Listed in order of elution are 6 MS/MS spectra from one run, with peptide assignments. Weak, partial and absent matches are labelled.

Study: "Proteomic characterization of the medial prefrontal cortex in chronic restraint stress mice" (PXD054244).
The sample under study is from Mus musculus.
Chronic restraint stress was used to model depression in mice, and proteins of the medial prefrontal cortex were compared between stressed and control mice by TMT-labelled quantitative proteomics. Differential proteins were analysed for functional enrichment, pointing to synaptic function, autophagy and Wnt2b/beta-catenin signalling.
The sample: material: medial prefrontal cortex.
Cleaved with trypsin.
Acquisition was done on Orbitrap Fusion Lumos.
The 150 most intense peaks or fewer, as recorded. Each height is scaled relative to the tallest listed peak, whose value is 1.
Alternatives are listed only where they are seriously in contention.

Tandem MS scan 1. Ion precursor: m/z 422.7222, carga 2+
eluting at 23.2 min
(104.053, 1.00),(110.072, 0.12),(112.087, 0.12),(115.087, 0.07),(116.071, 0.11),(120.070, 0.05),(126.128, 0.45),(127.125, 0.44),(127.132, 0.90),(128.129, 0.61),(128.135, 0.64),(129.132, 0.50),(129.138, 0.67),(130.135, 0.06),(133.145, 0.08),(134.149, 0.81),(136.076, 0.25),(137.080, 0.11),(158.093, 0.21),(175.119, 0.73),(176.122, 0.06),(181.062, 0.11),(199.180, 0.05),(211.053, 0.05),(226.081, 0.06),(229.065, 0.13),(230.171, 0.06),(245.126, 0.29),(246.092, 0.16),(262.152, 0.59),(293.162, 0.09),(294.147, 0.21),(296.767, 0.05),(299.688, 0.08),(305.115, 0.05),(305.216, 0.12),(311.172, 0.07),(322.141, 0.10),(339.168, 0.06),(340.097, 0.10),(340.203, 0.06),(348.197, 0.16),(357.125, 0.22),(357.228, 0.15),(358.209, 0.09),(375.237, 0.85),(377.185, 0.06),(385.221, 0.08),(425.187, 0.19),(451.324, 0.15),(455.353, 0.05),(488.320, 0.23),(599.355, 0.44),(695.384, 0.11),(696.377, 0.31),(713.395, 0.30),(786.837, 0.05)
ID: MNQ[Ammonia-loss]LLSR, likely, 75%; else anything else, unlikely, 25%
Ions assigned: 104.05 [imm(M)], 112.09 [imm(R-NH3)], 158.09 [y(1)-NH3], 175.12 [y(1)], 176.12 [y(1) isotope], 226.08 [int NQ[Ammonia-loss]], 229.07 [b(2)-NH3], 245.13 [y(2)-NH3], 246.09 [b(2)], 262.15 [y(2)], 339.17 [int NQ[Ammonia-loss]L], 340.10 [b(3)-NH3], 348.20 [y(6)-H2O++], 357.13 [b(3)], 357.23 [y(3)-H2O], 358.21 [y(3)-NH3], 375.24 [y(3)], 488.32 [y(4)], 599.36 [y(5)], 695.38 [y(6)-H2O], 696.38 [y(6)-NH3], 713.40 [y(6)]

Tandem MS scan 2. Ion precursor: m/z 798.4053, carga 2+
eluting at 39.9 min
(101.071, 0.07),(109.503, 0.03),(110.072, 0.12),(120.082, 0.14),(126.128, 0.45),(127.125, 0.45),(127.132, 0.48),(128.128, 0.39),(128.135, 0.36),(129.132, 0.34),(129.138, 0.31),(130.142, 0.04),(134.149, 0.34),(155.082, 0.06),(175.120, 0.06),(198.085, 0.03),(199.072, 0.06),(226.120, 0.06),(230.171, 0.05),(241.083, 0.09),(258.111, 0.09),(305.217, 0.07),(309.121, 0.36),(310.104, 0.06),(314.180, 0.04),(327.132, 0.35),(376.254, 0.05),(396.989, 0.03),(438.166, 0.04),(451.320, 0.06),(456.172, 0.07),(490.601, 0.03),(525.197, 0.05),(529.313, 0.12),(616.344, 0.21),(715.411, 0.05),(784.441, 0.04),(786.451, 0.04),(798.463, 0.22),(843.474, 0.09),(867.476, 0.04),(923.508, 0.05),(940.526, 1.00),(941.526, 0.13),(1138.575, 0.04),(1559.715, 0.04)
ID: QSQ[Ammonia-loss]ESLPGAVSPLSGR, possible, 40%; else Q[Ammonia-loss]SQESLPGAVSPLSGR, unlikely, 35%; else anything else, unlikely, 25%
Too few site-determining ions to place the modification firmly.
Ions assigned (top candidate): 101.07 [a(1)], 155.08 [int PG], 175.12 [y(1)], 199.07 [b(2)-NH3], 226.12 [int PGA], 241.08 [int Q[Ammonia-loss]E], 309.12 [b(3)-H2O], 310.10 [b(3)-NH3], 327.13 [b(3)], 438.17 [b(4)-H2O], 456.17 [b(4)], 525.20 [b(5)-H2O], 529.31 [y(5)], 616.34 [y(6)], 715.41 [y(7)], 786.45 [y(8)], 843.47 [y(9)], 923.51 [y(10)-NH3], 940.53 [y(10)], 941.53 [y(10) isotope]

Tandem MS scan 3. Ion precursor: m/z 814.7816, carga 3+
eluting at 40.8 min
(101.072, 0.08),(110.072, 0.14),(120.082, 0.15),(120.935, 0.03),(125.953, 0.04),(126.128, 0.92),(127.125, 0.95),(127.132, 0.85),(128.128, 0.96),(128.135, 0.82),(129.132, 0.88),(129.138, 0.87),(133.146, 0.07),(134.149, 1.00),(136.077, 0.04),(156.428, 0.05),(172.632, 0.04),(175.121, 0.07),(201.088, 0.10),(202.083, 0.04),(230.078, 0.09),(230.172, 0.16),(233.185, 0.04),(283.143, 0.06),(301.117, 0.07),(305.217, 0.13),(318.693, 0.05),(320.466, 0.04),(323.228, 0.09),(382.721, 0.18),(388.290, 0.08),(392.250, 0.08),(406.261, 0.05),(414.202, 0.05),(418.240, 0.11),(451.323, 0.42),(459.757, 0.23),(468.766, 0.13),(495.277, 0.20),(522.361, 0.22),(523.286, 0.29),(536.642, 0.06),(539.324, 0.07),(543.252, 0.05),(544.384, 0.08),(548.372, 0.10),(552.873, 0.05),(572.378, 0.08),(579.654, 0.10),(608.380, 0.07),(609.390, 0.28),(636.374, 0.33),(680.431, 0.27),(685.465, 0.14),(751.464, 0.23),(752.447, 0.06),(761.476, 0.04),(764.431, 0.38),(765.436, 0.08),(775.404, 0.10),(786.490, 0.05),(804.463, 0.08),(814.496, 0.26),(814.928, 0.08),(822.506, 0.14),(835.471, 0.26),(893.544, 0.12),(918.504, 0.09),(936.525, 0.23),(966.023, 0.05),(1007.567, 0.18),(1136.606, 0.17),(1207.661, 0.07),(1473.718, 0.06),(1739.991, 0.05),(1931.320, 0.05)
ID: unidentified

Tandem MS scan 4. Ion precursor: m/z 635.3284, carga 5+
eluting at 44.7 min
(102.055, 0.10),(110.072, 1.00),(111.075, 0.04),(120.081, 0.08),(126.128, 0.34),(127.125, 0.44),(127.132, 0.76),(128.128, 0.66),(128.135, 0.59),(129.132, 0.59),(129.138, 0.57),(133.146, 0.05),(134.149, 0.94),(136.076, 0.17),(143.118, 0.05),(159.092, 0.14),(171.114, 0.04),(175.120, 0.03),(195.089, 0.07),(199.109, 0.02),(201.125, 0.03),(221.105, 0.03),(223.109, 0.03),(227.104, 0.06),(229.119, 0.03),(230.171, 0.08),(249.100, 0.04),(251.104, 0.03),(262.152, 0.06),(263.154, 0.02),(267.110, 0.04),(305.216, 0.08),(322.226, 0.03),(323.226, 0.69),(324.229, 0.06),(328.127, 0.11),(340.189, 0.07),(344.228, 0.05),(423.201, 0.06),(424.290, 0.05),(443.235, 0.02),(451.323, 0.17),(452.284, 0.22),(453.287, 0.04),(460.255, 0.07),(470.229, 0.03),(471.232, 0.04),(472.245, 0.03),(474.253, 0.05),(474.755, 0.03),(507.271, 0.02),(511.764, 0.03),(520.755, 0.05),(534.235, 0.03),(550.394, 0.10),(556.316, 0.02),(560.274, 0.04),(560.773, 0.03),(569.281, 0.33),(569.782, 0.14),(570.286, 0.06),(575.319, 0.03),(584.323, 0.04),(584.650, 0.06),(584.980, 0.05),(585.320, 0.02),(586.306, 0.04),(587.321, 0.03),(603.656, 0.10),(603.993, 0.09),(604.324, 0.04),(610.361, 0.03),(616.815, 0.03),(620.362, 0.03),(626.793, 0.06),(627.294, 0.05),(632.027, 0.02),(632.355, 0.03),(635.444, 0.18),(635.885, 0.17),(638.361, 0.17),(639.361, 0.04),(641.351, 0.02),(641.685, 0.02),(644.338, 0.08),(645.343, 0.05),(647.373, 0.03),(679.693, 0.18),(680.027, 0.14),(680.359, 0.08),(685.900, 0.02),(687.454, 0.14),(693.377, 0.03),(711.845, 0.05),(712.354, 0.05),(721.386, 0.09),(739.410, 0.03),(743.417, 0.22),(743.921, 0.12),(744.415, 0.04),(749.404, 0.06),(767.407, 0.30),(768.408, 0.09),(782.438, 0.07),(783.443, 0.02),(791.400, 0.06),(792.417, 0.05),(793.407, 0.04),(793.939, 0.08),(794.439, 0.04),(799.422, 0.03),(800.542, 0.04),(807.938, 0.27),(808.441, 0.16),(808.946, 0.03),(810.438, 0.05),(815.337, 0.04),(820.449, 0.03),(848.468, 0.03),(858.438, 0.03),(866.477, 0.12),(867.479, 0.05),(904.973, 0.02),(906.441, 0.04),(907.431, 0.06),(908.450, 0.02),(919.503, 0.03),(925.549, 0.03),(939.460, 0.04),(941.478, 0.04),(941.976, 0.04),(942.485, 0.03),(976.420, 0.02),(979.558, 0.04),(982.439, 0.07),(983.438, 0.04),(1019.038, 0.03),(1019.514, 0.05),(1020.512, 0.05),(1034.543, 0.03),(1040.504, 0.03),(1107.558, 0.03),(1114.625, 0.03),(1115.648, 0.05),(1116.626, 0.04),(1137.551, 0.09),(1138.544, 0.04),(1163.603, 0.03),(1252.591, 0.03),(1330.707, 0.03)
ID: not identified

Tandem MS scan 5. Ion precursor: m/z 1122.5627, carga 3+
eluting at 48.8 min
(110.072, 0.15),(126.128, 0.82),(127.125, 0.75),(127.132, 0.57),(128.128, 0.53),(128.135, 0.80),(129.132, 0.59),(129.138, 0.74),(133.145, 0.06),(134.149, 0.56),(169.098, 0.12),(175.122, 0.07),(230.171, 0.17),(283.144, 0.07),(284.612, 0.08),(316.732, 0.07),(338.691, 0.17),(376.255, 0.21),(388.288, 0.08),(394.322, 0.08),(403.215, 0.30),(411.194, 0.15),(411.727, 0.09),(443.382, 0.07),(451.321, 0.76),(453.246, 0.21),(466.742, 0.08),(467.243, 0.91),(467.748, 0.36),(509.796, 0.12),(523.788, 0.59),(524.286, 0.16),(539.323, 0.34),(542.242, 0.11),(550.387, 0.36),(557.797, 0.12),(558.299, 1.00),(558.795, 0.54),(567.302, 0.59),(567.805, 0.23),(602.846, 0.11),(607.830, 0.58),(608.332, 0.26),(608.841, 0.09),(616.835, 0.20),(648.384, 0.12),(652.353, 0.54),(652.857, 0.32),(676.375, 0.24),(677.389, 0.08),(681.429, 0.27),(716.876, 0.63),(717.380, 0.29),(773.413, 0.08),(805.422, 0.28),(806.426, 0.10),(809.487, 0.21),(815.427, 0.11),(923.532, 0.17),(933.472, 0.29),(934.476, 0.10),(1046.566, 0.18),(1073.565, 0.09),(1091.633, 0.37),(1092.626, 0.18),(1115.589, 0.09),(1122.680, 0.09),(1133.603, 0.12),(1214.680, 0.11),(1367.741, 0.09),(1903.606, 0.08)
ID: no confident match

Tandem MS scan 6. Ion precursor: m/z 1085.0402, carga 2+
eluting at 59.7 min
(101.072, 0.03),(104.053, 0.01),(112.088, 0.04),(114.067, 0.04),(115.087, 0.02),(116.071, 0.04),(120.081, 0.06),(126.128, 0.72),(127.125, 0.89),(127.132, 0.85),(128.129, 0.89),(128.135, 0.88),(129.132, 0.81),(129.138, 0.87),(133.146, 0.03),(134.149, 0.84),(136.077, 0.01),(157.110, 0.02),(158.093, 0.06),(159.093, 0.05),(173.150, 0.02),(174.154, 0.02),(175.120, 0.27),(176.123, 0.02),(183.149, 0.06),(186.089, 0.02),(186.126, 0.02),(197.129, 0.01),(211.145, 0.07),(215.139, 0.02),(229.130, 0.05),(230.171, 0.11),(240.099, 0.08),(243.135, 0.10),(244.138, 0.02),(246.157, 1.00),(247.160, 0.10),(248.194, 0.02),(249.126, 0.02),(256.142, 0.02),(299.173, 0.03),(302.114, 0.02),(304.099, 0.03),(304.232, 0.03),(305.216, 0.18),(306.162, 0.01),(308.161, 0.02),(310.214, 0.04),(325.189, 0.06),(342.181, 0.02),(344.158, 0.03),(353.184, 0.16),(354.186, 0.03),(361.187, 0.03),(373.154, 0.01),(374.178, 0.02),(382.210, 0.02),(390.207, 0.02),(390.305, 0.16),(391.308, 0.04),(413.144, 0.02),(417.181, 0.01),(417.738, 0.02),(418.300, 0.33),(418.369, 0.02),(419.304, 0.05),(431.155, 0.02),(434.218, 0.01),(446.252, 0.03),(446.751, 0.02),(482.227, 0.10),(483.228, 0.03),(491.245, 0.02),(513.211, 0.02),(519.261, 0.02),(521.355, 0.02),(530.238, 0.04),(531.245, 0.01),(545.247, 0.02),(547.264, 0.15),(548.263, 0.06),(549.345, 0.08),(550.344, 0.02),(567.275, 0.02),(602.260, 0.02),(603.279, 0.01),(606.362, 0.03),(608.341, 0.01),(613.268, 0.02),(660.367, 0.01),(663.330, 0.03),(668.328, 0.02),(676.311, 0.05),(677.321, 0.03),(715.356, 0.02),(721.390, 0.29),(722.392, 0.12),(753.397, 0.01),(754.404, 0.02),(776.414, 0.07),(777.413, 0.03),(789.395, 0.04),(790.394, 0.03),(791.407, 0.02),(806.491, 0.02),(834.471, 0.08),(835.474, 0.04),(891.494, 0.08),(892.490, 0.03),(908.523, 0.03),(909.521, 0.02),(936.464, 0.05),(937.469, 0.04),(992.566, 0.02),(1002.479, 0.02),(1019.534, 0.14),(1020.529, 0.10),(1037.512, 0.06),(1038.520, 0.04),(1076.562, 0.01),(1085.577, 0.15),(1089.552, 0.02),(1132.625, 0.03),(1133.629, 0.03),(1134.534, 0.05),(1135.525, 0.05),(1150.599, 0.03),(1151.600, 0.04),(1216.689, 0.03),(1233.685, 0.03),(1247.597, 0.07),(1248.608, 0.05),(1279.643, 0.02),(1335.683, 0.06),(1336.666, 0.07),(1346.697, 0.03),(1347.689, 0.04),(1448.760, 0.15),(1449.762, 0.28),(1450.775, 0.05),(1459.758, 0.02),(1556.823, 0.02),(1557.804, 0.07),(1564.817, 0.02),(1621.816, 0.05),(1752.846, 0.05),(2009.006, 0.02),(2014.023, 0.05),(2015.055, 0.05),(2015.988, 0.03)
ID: Q[Ammonia-loss]QLEMPLVLDQDLTQQMR, unlikely, 20%; else QQ[Ammonia-loss]LEMPLVLDQDLTQQMR, unlikely, 20%; else anything else, possible, 60%
Too few site-determining ions to place the modification firmly.
Ions assigned (top candidate): 101.07 [imm(Q)], 104.05 [imm(M)], 112.09 [imm(R-NH3)], 157.11 [y(1)-H2O], 158.09 [y(1)-NH3], 175.12 [y(1)], 176.12 [y(1) isotope], 240.10 [b(2)], 306.16 [y(2)], 325.19 [a(3)], 353.18 [b(3)], 354.19 [b(3) isotope], 434.22 [y(3)], 482.23 [b(4)], 483.23 [b(4) isotope], 545.25 [y(4)-NH3], 613.27 [b(5)], 663.33 [y(5)], 721.39 [y(12)-H2O++], 776.41 [y(6)], 777.41 [y(6) isotope], 1002.48 [y(8)-NH3], 1134.53 [y(9)], 1150.60 [b(10)], 1151.60 [b(10) isotope], 1247.60 [y(10)], 1248.61 [y(10) isotope], 1346.70 [y(11)], 1347.69 [y(11) isotope], 1459.76 [y(12)], 1556.82 [y(13)]